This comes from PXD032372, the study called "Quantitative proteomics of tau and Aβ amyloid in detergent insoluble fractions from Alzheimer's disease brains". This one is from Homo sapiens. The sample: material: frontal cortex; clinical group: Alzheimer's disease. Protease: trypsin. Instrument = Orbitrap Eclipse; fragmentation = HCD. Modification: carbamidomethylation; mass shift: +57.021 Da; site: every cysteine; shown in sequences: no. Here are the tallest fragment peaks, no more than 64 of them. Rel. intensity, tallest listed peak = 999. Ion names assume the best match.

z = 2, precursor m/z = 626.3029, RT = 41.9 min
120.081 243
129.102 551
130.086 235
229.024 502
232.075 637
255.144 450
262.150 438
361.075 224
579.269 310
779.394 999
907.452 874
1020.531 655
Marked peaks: b2+ (232.075), y2+ (262.150), y5+ (579.269), y7+ (779.394), y8+ (907.452), y9+ (1020.531)
Leading candidate: ACLQSLTTDSR (0.99)
Modified residues: only the fixed ones; Share of listed intensity explained: 64%; Bond coverage: 5 of 10; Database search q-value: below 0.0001; Protein: Zinc finger E-box-binding homeobox 2 (ZEB2, O60315); Location: 538-548; Protein's organism: Homo sapiens; Order taken from the database: A1-C2, S5-L6, T7-D9, S10-R11